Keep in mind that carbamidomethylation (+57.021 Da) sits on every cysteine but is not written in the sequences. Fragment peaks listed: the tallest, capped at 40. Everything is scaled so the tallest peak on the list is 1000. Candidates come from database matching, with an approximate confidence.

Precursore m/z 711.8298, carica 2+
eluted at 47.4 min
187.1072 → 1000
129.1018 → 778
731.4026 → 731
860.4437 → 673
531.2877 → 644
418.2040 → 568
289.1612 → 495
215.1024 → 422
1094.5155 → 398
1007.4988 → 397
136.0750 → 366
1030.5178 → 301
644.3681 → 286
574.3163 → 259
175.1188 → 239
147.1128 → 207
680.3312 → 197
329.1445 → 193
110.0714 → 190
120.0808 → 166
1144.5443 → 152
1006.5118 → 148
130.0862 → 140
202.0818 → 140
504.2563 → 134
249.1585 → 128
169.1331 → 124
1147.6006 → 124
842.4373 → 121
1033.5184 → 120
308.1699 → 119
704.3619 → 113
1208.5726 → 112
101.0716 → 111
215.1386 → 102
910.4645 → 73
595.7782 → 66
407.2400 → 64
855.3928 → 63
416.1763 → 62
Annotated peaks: a2+ = 187.1072; y6+ = 731.4026; y7+ = 860.4437; y4+ = 531.2877; y3+ = 418.2040; y2+ = 289.1612; b2+ = 215.1024; y9+ = 1094.5155; y9-CH4SO+ = 1030.5178; y5+ = 644.3681; y1+ = 175.1188; b3+ = 329.1445; internal NS = 202.0818; y7-H2O+ = 842.4373; y10-H2O++ = 595.7782; b4+ = 416.1763
Call: DVNSM[Oxidation]ESLLENR
Estimated confidence: 0.99
Monoisotopic mass: 1421.6457 Da
Precursor error: -0.4 ppm
Matched intensity: 59%
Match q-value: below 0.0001
Protein: 26S proteasome non-ATPase regulatory subunit 13 (A0A7M7QNS7)
Protein's organism: Nasonia vitripennis
Residues the ladder does not order: D1-V2

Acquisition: Sample species: Nasonia vitripennis. Proteolytic enzyme: trypsin. Measurements were performed with Q Exactive HF as the instrument.